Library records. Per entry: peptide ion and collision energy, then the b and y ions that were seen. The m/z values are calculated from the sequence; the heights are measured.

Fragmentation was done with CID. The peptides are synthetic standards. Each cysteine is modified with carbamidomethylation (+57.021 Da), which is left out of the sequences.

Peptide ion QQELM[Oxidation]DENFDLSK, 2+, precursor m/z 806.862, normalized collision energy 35
967.437 Th, 100 = y8
1114.472 Th, 74 = y9
723.367 Th, 44 = y6
852.410 Th, 32 = y7
462.256 Th, 31 = y4
609.324 Th, 23 = y5
614.282 Th, 23 = y10++
1227.556 Th, 22 = y10
1356.599 Th, 21 = y11
347.229 Th, 17 = y3
678.803 Th, 9 = y11++
234.145 Th, 8 = y2
761.313 Th, 6 = b6
1266.494 Th, 5 = b10
557.740 Th, 4 = y9++
1379.578 Th, 4 = b11
646.286 Th, 3 = b5
386.167 Th, 3 = b3
890.356 Th, 3 = b7
1151.467 Th, 3 = b9
1466.610 Th, 3 = b12
257.124 Th, 2 = b2
1004.399 Th, 2 = b8
499.251 Th, 2 = b4
1484.657 Th, 1 = y12
484.222 Th, 1 = y8++
362.187 Th, 1 = y6++

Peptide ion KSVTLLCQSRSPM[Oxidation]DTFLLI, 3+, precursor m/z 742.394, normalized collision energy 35
990.998 Th, 100 = b17++
1047.540 Th, 35 = b18++
934.456 Th, 24 = b16++
860.921 Th, 5 = b15++
721.413 Th, 3 = y6
245.186 Th, 3 = y2
587.324 Th, 2 = b10++
810.398 Th, 2 = b14++
630.840 Th, 2 = b11++
642.419 Th, 1 = b6
712.366 Th, 1 = y12++
965.501 Th, 1 = y8
679.366 Th, 1 = b12++
505.338 Th, 1 = y4
358.270 Th, 1 = y3
1052.533 Th, 1 = y9
752.884 Th, 1 = b13++
606.386 Th, 1 = y5
648.337 Th, 1 = y11++
868.448 Th, 1 = y7
529.334 Th, 1 = b5
848.923 Th, 1 = y14++
792.381 Th, 1 = y13++
416.250 Th, 1 = b4
955.989 Th, 1 = y16++
930.508 Th, 1 = b8
1005.524 Th, 1 = y17++
802.449 Th, 1 = b7
465.758 Th, 1 = b8++
905.466 Th, 1 = y15++
1017.540 Th, 1 = b9
509.273 Th, 1 = b9++
315.203 Th, 1 = b3
1295.666 Th, 1 = y11
1208.634 Th, 1 = y10
1173.641 Th, 1 = b10
1357.726 Th, 1 = b12
216.134 Th, 1 = b2
265.171 Th, 1 = b5++

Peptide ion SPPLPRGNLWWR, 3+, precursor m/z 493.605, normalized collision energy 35
647.862 Th, 100 = y10++
648.383 Th, 100 = b6
185.092 Th, 5 = b2
542.794 Th, 3 = y8++
599.336 Th, 3 = y9++
395.229 Th, 1 = b4
466.769 Th, 1 = b9++
282.145 Th, 1 = b3
361.198 Th, 1 = y2
547.278 Th, 1 = y3
660.362 Th, 1 = y4
696.388 Th, 1 = y11++
410.227 Th, 1 = b8++
353.206 Th, 1 = b7++
274.142 Th, 1 = y3++
416.217 Th, 1 = y6++
774.405 Th, 1 = y5
175.119 Th, 1 = y1
932.531 Th, 1 = b9
330.684 Th, 1 = y4++
705.404 Th, 1 = b7
181.103 Th, 1 = y2++
831.426 Th, 1 = y6
1118.611 Th, 1 = b10
819.447 Th, 1 = b8